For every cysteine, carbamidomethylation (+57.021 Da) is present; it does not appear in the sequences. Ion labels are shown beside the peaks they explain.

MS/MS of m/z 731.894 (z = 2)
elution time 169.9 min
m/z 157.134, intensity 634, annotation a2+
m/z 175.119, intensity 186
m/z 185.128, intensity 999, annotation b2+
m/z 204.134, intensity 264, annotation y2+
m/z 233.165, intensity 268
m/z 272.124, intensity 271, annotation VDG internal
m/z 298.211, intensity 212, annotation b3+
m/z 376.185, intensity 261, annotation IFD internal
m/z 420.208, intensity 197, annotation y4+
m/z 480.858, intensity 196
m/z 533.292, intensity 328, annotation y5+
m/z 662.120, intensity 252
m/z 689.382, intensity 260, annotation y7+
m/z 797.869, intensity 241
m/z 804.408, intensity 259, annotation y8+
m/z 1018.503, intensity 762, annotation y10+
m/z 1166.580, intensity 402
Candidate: LAIFDVDGVLTDGK (confidence 99%)
PTMs: none; Elemental formula: C66H107N15O22; Matched intensity: 74%; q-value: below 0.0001; From protein: 3-deoxy-D-manno-octulosonate 8-phosphate phosphatase KdsC (PA4458, Q9HVV9); Protein's organism: Pseudomonas aeruginosa; Neutral mass: 1461.773 Da; Order not shown by the fragments: L1-A2, D5-V6, G8-V9, T11-D12, G13-K14

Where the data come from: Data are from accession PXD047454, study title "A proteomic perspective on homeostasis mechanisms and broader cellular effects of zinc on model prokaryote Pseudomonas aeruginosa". The sample under study is from Pseudomonas aeruginosa PAO1. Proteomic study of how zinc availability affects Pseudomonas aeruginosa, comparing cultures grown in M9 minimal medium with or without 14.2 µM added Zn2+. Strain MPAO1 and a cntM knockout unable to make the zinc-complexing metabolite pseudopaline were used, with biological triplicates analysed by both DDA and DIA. The sample: material: cells; medium: M9 minimal medium; time: 16 h (mid-log phase). Digestion: trypsin. Instrument used: Q Exactive.